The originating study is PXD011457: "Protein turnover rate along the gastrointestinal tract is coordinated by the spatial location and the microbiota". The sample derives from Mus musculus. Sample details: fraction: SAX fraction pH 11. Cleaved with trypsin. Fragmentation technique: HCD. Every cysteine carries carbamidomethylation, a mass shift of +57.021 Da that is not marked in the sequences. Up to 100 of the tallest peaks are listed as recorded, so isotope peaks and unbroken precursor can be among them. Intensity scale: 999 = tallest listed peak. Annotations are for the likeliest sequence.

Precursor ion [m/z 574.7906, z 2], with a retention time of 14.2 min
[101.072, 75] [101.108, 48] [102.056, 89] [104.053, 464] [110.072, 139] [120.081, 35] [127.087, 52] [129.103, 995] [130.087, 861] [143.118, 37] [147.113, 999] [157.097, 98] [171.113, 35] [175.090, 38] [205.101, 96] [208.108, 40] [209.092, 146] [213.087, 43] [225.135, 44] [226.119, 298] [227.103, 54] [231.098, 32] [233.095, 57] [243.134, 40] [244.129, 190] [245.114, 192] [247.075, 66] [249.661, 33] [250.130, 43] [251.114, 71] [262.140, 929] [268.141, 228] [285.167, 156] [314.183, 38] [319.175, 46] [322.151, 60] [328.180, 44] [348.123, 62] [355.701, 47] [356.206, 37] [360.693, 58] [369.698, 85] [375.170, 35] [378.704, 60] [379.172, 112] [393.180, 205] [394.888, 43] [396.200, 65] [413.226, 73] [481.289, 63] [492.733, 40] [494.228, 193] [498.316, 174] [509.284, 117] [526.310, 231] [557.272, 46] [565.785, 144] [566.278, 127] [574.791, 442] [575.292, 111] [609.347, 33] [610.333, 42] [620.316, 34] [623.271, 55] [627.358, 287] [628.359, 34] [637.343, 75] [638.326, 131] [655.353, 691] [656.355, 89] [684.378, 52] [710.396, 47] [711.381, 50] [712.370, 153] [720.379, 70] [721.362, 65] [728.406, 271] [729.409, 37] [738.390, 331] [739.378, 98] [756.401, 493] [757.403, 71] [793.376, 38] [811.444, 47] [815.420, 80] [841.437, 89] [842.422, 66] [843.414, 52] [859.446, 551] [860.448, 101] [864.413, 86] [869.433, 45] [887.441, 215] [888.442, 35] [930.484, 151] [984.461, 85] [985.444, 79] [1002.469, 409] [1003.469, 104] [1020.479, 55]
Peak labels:
y1 +K: 147.113
y2 +D: 262.140
y3 +M: 393.180
y4 +T: 494.228
y5 +E: 623.271
y7 +GL: 793.376
y8 +A: 864.413
b2 +QR: 285.167
b4 +AG: 413.226
b5 +L: 526.310
b6 +E: 655.353
b6++: 328.180
b7 +T: 756.401
b7++: 378.704
b8 +M: 887.441
b9 +D: 1002.469
y1-H2O: 129.103
y1-NH3: 130.087
y2-H2O: 244.129
y2-NH3: 245.114
y3-H2O: 375.170
b2-NH3: 268.141
b4-NH3: 396.200
b5-NH3: 509.284
b6-H2O: 637.343
b6-NH3: 638.326
b6-H2O++: 319.175
b7-H2O: 738.390
b7-NH3: 739.378
b7-H2O++: 369.698
b8-H2O: 869.433
b9-H2O: 984.461
b9-NH3: 985.444
b9-H2O++: 492.733
a1: 101.072
a5: 498.316
a6: 627.358
a7: 728.406
a8: 859.446
precursor-H2O++: 565.785
precursor-NH3++: 566.278
precursor++: 574.791
int GL-CO: 143.118
int GL: 171.113
int TM-CO: 205.101
int ET-H2O: 213.087
int ET: 231.098
int TM: 233.095
int LE: 243.134
int MD: 247.075
int TMD: 348.123
immonium K: 101.108
immonium E: 102.056
immonium M: 104.053
precursor++ isotope: 575.292
a6 isotope: 628.359
b6 isotope: 656.355
a7 isotope: 729.409
b7 isotope: 757.403
a8 isotope: 860.448
b8 isotope: 888.442
b9 isotope: 1003.469
Candidates, best first: {"QRAGLETMDK": 0.99}
Chemical formula: C46H81N15O17S
Calculated monoisotopic mass: 1147.5656 Da
Mass error: +0.9 ppm
Matched intensity: 82%
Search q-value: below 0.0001
Organism: Mus musculus